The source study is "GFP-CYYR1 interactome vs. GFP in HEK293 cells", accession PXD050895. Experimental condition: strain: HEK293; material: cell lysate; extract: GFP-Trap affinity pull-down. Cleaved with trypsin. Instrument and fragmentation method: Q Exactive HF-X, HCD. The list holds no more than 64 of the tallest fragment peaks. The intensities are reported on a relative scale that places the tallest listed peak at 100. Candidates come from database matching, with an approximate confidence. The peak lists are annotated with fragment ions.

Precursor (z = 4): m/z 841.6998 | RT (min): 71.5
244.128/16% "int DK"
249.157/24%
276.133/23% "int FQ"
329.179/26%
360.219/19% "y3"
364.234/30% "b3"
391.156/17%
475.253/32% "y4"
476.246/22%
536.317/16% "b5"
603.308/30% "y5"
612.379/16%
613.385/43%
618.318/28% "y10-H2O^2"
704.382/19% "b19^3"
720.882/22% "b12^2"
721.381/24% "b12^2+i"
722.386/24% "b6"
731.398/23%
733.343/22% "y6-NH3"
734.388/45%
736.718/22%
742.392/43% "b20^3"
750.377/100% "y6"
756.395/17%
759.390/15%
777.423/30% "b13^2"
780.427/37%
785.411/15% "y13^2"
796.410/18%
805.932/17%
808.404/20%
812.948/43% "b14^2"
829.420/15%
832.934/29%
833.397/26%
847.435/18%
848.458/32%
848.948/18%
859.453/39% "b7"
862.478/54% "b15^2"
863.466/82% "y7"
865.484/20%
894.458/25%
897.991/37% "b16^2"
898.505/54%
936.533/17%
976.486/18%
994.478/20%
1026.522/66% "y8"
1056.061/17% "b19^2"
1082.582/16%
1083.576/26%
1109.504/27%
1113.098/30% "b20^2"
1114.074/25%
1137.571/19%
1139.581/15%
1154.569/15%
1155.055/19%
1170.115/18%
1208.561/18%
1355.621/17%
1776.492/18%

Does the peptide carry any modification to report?
None to report.

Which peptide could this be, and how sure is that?
1) ILHTAWHPKENIIAVATTNNLYIFQDKVN - almost certain

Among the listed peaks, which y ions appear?
y3, y4, y5, y6, y7, y8 and y13.

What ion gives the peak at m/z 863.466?
The ion at m/z 863.466 is y7, corresponding to the last 7 residues (IFQDKVN), charge 1+.

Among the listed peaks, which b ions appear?
b3, b5, b6, b7, b12, b13, b14, b15, b16, b19 and b20.

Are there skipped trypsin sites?
Total missed: 2 (after K9 and K27).